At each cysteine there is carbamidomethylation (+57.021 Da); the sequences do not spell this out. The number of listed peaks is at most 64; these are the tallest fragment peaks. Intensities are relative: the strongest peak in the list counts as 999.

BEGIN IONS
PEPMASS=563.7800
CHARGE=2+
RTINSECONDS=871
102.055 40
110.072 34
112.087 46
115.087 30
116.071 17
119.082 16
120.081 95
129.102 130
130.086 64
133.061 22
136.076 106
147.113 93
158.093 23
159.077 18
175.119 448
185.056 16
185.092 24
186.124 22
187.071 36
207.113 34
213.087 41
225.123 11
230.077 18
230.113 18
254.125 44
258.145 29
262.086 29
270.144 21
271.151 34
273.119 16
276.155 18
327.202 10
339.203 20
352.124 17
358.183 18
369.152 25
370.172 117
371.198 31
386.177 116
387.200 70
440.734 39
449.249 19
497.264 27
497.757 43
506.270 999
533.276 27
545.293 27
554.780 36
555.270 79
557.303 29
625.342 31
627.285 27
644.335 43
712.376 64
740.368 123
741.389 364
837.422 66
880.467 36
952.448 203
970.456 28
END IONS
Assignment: [Carbamyl]-MDPLHTIEK - low
Measured neutral mass: 1125.545 Da
Fragment matches:
ion	m/z
y1-H2O	129.102
y1	147.113
p-NH3 2+	555.270
y1-NH3	130.086
Imm-E	102.055
p-H2O 2+	554.780
Imm-H	110.072
a2	262.086
y2-H2O	258.145
y2	276.155

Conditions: The sample comes from Homo sapiens. The sample: material: blood plasma; clinical group: obesity; extract: undepleted plasma digest. Digested with trypsin. Fragmentation used: HCD.